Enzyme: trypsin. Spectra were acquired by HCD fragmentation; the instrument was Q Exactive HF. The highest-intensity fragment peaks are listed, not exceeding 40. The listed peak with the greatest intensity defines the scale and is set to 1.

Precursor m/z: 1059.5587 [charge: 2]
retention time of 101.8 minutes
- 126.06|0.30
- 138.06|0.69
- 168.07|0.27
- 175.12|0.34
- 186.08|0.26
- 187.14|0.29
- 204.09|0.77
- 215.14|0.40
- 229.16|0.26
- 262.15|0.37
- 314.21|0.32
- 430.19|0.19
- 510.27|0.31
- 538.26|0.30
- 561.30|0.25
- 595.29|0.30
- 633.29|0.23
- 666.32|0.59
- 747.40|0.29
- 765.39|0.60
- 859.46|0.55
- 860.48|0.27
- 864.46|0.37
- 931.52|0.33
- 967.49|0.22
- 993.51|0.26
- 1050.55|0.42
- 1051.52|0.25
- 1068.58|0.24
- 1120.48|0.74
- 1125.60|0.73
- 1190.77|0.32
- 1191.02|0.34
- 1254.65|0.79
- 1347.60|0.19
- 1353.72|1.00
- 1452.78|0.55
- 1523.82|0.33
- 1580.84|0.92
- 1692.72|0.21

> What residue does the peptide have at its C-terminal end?
Arginine [R].

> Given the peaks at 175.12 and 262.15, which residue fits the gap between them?
Taking the difference yields 87.03, in agreement with serine (S), residue mass 87.03.

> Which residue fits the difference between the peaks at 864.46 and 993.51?
For a gap of 129.05, the match is glutamate (E), with residue mass 129.04.

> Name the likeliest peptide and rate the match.
ALSEHGAVVEGHALSVAVESR
Posterior probability: 99%

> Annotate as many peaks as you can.
y1+ at 175.12, y2+ at 262.15, a5+ at 510.27, b5+ at 538.26, y5+ at 561.30, b6+ at 595.29, b7+ at 666.32, y7+ at 747.40, b8+ at 765.39, y17++ at 859.46, y8+ at 860.48, b9+ at 864.46, y9+ at 931.52, y19++ at 967.49, b10+ at 993.51, precursor-H2O++ at 1050.55, y10+ at 1068.58, y11+ at 1125.60, y12+ at 1254.65, y13+ at 1353.72, y14+ at 1452.78, y15+ at 1523.82, y16+ at 1580.84

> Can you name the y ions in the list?
y1, y2, y5, y7, y8, y9, y10, y11, y12, y13, y14, y15, y16, y17 and y19.